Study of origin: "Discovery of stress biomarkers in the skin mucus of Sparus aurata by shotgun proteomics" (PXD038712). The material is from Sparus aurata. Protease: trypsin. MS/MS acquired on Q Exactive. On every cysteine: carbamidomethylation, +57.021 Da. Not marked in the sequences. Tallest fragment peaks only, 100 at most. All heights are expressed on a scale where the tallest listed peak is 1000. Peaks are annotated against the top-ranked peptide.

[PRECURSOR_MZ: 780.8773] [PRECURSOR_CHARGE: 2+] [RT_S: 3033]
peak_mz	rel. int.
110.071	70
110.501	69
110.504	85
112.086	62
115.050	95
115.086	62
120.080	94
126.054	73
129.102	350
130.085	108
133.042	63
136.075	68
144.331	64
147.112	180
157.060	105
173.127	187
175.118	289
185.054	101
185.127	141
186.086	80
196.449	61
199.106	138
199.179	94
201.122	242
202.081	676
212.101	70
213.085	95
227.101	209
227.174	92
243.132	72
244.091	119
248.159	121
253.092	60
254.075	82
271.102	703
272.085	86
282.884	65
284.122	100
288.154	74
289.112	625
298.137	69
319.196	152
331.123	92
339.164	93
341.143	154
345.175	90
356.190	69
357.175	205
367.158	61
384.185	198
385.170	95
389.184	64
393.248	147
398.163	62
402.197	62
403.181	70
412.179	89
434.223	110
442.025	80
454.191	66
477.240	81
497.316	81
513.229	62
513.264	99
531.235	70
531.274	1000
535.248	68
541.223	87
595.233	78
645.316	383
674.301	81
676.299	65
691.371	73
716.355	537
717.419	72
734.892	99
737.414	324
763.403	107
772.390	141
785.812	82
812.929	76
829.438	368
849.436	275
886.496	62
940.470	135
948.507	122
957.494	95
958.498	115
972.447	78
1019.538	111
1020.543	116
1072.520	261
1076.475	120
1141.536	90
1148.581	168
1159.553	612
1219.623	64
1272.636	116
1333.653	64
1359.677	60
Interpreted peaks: 147.112 is y1+; 248.159 is y2+; 319.196 is y3+; 434.223 is y4+; 531.274 is y5+; 645.316 is y6+; 716.355 is y7+; 829.438 is y8+; 957.494 is y9+; 1072.520 is y10+; 1159.553 is y11+; 1272.636 is y12+; 1359.677 is y13+; 202.081 is b2+; 289.112 is b3+; 402.197 is b4+; 129.102 is y1-H2O+; 130.085 is y1-NH3+; 513.264 is y5-H2O+; 940.470 is y9-NH3+; 1141.536 is y11-H2O+; 185.054 is b2-NH3+; 271.102 is b3-H2O+; 272.085 is b3-NH3+; 384.185 is b4-H2O+; 385.170 is b4-NH3+; 173.127 is int. SL-CO; 185.127 is int. LA; 186.086 is int. AN; 201.122 is int. SL; 212.101 is int. NP; 213.085 is int. PD; 244.091 is int. DQ; 284.122 is int. PDA; 288.154 is int. SLS; 331.123 is int. SDQ; 357.175 is int. DQL; 398.163 is int. ANPD; 403.181 is int. SLSD; 958.498 is y9+ 13C
Sequence: SNSLSDQLANPDATK
Chance of being right: 0.99
Other possibilities: -
Mods: none | Formula: C63H105N19O27 | Monoisotopic mass: 1559.7427 Da | Explained intensity: 60% | Backbone bonds with an ion: 13 of 14 | Source protein: peptidylprolyl isomerase (FKBP15, A0A671YV90) | Position in protein: 446-460 | Measured neutral mass: 1559.740 Da